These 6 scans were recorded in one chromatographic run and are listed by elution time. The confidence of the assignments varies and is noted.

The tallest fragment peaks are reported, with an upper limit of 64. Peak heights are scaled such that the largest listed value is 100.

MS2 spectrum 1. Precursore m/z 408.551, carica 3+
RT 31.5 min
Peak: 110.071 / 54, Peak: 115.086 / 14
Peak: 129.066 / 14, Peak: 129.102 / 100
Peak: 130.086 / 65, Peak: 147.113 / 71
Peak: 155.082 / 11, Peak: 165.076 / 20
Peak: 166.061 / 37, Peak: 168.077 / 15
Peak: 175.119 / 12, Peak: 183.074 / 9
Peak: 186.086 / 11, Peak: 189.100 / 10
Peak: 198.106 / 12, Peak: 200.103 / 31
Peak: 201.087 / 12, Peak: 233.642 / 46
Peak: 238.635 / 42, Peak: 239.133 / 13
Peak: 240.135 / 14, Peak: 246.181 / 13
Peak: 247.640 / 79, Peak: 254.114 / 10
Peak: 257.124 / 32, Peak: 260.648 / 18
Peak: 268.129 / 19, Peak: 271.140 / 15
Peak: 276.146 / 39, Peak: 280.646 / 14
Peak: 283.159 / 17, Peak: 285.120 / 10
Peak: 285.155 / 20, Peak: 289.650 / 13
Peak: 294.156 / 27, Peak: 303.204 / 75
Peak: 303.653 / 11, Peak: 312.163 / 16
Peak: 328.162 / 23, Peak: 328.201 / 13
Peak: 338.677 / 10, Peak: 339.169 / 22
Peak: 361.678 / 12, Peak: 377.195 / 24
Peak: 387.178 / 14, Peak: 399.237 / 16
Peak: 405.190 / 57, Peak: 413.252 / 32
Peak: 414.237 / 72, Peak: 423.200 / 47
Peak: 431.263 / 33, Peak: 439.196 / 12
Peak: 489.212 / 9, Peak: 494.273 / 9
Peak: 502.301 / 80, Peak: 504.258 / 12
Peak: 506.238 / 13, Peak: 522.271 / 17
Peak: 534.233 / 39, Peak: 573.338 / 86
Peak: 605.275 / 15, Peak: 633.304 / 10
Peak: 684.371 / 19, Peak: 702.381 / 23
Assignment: [+27.9949]-HKEVEAAQGVK - fairly high
Residues whose order the peaks leave open: none
Peak assignments:
mz,ion
110.07,immonium H
129.10,y1-H2O
130.09,y1-NH3
147.11,y1
166.06,b1
186.09,QG internal
200.10,AQ internal
201.09,EA internal
246.18,y2
257.12,AQG internal
271.14,AAQ internal
276.15,b2-H2O
285.16,QGV internal
294.16,b2
303.20,y3
328.16,AAQG internal
361.68,b6^2
405.19,b3-H2O
413.25,y4-H2O
414.24,y4-NH3
423.20,b3
431.26,y4
494.27,a4
502.30,y5
504.26,b4-H2O
522.27,b4
573.34,y6
633.30,b5-H2O
684.37,y7-H2O
702.38,y7

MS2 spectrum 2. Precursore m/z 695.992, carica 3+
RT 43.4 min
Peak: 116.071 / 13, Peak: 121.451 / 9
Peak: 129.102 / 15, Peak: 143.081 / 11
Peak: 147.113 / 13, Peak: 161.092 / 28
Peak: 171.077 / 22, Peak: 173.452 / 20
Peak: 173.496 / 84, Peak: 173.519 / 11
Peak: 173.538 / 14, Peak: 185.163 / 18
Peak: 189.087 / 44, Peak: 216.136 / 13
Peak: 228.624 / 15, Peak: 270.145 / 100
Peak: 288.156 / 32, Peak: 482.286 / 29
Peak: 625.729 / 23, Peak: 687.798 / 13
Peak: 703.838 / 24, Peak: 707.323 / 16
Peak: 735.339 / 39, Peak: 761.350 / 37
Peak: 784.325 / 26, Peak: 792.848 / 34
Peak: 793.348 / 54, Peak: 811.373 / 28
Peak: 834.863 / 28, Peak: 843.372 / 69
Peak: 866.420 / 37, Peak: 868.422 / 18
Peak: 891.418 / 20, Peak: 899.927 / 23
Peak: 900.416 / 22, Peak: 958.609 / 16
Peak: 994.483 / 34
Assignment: STVLTN[+0.9840]GEAAM[+15.9949]QSSNSESKK - fairly high
Residues whose order the peaks leave open: S1-T2, G7-M11, S13-K19
Peak assignments:
mz,ion
129.10,y1-H2O
143.08,AA internal
147.11,y1
161.09,a2
171.08,b2-H2O
189.09,b2
216.14,SK internal
270.15,b3-H2O
288.16,b3
735.34,y14^2
784.33,y15-NH3^2
792.85,y15^2
793.35,y15^2+i
811.37,y16-CH4SO^2
834.86,y16-NH3^2
843.37,y16^2
866.42,y8
994.48,y9

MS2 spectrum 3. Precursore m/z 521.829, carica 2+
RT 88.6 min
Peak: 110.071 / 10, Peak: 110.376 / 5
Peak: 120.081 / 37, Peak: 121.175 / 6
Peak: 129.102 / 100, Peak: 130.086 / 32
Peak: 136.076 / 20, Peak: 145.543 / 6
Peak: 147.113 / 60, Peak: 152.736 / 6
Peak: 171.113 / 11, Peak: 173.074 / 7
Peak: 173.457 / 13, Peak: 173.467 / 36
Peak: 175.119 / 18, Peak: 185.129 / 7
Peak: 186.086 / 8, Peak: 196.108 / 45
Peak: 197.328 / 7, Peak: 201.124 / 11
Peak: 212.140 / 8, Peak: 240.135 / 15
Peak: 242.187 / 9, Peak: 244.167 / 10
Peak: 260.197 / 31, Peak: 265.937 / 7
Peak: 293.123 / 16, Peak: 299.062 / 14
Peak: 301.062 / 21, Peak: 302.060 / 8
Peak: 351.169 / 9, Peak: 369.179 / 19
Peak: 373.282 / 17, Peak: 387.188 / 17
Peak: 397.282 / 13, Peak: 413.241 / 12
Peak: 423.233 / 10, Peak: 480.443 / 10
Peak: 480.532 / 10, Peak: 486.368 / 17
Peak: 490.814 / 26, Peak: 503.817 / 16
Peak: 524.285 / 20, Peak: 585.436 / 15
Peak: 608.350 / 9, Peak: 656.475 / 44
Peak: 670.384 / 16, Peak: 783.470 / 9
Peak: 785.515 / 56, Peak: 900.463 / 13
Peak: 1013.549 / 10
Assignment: [+27.9949]-TKEAVLLLK - fairly high
Residues whose order the peaks leave open: T1-K2
Peak assignments:
mz,ion
129.10,y1-H2O
130.09,y1-NH3
147.11,y1
240.14,b2-H2O
242.19,y2-H2O
260.20,y2
369.18,b3-H2O
373.28,y3
387.19,b3
397.28,AVLL internal
413.24,EAVL internal
486.37,y4
585.44,y5
656.48,y6
670.38,b6
783.47,b7
785.52,y7

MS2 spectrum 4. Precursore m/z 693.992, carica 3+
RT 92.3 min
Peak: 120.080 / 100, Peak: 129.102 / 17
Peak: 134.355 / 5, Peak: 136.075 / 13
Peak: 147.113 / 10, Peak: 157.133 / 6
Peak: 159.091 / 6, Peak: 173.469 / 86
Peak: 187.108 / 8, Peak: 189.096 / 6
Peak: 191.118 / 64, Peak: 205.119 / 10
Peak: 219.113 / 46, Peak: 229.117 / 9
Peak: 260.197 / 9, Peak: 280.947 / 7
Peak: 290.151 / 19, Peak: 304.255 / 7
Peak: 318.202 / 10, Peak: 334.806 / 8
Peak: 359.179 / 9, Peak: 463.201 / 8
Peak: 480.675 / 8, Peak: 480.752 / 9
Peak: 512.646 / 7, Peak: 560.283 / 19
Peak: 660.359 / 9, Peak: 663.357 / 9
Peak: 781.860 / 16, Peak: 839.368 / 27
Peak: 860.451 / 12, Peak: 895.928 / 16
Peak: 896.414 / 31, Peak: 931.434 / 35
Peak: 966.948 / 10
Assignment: FAALDNEEEDK[+58.0055]EEEIIK - very low
Peak assignments:
mz,ion
120.08,immonium F
129.10,y1-H2O
147.11,y1
191.12,a2
219.11,b2
229.12,LD internal
260.20,y2
290.15,b3
781.86,y12^2
839.37,y13^2
895.93,y14^2
931.43,y15^2
966.95,y16^2

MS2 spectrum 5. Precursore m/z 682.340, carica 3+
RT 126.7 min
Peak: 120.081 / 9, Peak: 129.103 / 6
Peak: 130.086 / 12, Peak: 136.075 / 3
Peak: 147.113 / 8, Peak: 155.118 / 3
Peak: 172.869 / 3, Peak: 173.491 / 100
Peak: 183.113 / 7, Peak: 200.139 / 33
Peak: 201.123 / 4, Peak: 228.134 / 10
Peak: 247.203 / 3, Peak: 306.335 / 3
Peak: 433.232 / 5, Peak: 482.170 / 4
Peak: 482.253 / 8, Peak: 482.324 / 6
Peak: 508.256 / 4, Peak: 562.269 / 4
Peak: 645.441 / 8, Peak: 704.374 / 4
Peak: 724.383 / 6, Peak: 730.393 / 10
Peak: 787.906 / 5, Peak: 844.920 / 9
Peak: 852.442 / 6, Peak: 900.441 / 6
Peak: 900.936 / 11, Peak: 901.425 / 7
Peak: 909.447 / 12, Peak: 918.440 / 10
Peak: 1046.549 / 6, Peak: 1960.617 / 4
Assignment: no confident match

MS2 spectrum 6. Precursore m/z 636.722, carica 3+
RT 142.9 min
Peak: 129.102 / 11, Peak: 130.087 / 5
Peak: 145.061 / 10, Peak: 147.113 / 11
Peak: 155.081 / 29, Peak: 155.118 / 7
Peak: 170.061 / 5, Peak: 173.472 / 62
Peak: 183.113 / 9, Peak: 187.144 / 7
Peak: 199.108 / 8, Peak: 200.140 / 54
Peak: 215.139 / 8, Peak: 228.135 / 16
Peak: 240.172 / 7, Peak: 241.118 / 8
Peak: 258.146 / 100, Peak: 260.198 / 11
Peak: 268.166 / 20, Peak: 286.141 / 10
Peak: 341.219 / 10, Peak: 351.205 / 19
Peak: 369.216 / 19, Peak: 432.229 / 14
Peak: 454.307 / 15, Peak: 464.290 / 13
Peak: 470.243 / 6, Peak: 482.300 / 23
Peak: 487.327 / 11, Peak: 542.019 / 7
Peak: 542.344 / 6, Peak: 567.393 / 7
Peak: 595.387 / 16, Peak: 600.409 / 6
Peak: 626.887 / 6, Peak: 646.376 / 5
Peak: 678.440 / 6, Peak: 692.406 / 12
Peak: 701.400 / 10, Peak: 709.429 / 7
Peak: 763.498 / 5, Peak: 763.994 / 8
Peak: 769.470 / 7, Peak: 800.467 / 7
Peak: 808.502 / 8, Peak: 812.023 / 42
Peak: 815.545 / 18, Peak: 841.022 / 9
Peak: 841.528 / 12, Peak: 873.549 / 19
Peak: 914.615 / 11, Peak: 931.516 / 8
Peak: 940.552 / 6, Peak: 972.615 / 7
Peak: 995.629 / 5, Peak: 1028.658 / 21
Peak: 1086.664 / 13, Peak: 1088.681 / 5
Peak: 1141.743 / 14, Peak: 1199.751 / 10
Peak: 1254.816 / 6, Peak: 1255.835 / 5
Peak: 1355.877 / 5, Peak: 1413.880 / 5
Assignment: NIPGITLLNVSK[+58.0055]LNILK - very low
Peak assignments:
mz,ion
129.10,y1-H2O
130.09,y1-NH3
147.11,y1
187.14,y3^2
200.14,a2
228.14,b2
260.20,y2
268.17,IPG internal
341.22,LLN internal
369.22,PGIT internal
454.31,LNIL internal
482.30,PGITL internal
487.33,y4
595.39,PGITLL internal
600.41,y5
646.38,b12-NH3^2
692.41,b7-NH3
709.43,b7
763.99,y13^2
769.47,y6-NH3
841.02,y15^2
841.53,y15^2+i
873.55,y7
972.62,y8
1086.66,y9
1199.75,y10
1413.88,y12

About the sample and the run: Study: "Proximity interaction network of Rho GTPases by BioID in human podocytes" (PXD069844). Organism of origin: Homo sapiens. Sample conditions: material: immortalized podocytes, streptavidin pulldown. The digesting enzyme was trypsin. What were the spectra measured on? Orbitrap Fusion.